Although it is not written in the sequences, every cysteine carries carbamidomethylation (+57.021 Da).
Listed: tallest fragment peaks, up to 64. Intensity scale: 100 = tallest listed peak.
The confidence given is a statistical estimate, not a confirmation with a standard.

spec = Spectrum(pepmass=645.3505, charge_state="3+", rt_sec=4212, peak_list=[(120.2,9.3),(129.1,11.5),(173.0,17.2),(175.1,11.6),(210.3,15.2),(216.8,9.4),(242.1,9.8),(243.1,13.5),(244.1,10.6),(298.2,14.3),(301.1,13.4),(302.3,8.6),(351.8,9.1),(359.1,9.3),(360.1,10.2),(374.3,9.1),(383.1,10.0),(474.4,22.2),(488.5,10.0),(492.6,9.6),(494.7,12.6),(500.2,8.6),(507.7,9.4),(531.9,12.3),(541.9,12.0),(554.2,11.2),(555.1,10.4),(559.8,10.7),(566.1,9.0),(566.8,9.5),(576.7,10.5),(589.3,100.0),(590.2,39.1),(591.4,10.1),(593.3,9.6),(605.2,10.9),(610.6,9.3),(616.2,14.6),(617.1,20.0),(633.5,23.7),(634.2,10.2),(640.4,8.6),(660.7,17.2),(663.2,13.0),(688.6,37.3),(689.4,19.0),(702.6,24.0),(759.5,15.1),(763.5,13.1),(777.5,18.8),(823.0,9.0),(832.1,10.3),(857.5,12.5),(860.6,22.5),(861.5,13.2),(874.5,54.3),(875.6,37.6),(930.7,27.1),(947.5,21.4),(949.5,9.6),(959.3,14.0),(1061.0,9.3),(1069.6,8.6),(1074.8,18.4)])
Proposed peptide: RVYGLVGDSLN[Deamidated]GITEAIR (high)
Explained intensity: 45%
Backbone bonds with an ion: 9 of 17
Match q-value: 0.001
From protein: Pyruvate dehydrogenase [ubiquinone] (poxB, A0AAX3WMM7)
Position in protein: 21-38
Organism: Methylorubrum extorquens
Precursor neutral mass: 1933.030 Da
Order taken from the database: R1-Y3, G4-V6, G7-D8, I13-T14, E15-I17
Peak annotations:
- y1, 175.1
- y4, 488.5
- y6, 702.6
- y7, 759.5
- y8, 874.5
- y9^2+, 494.7
- y10, 1074.8
- b3^2+, 210.3
- b6, 688.6
- b8, 860.6
- b9, 947.5
- b9^2+, 474.4
- b12^2+, 617.1
- y8-17, 857.5
- y5 or b5, 589.3
- b6 isotope, 689.4
- b8 isotope, 861.5
- y8 isotope, 875.6

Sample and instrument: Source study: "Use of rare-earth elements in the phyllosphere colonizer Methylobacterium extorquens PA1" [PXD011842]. The sample comes from Methylorubrum extorquens PA1. Recorded for this sample: strain: PA1; material: bacterial cells; setting: in planta (Arabidopsis thaliana phyllosphere). Peptides were produced with trypsin as the protease. The mass spectrometer used was Orbitrap Fusion, with HCD as the fragmentation method. MS2 resolution: low (0.5 m/z tolerance).